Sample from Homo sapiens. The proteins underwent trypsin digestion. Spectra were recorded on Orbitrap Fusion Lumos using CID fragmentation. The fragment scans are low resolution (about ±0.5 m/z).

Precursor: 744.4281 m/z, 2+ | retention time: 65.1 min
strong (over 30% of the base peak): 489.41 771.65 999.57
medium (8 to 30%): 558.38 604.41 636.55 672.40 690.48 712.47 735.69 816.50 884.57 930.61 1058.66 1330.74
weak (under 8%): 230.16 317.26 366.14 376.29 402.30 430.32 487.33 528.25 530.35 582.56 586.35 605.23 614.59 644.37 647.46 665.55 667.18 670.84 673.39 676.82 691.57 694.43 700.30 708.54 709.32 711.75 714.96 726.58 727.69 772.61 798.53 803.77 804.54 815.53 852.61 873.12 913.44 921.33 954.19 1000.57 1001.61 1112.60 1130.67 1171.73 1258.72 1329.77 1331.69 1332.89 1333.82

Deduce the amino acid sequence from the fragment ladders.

The uncharged mass of the precursor at m/z 744.4281 (2+) is 1486.842 Da.

Beginning at water plus a proton (19.018), read the y ions from the C-terminus:
y1 376.29: +357.27 = K(+229.16)
y2 489.41: +113.12 = L/I
y3 604.41: +115.00 = D
y5 816.50: +212.09 = perhaps D + P, or L/I + V (order unknown)
y6 930.61: +114.11 = N
y7 1001.61: +71.00 = A
y8 1058.66: +57.05 = G
y9 1171.73: +113.07 = L/I
Difference between MH+ and the last y ion: 316.12 = S with the terminal +229.16

The b-ion series, read from the N-terminus, with a start of 1.007 (one proton):
b1 317.26: +316.25 = S with the terminal +229.16
b2 430.32: +113.06 = L/I
b3 487.33: +57.01 = G
b4 558.38: +71.05 = A
b5 672.40: +114.02 = N
b7 884.57: +212.17 = perhaps D + P, or L/I + V (order unknown)
b8 999.57: +115.00 = D
b9 1112.60: +113.03 = L/I
MH+ - H2O - last b ion: 357.24 = K(+229.16)

From these steps alone: (tmt)-SLGAN[212.17 Da]DLK(tmt). Any L could be I.

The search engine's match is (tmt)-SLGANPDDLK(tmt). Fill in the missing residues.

- PD: calculated 212.080, observed 212.17
The whole peptide comes to 1486.840 Da, against 1486.842 measured.

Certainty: 99%
Fragment assignments: y1 at 376.29 | y2 at 489.41 | y3 at 604.41 | y5 at 816.50 | y6 at 930.61 | y7 at 1001.61 | y8 at 1058.66 | y9 at 1171.73 | b1 at 317.26 | b2 at 430.32 | b3 at 487.33 | b4 at 558.38 | b5 at 672.40 | b7 at 884.57 | b8 at 999.57 | b9 at 1112.60 | y5-H2O at 798.53 | a2 at 402.30 | a4 at 530.35 | parent-H2O++ at 735.69 | y3 M+1 at 605.23 | b5 M+1 at 673.39 | b8 M+1 at 1000.57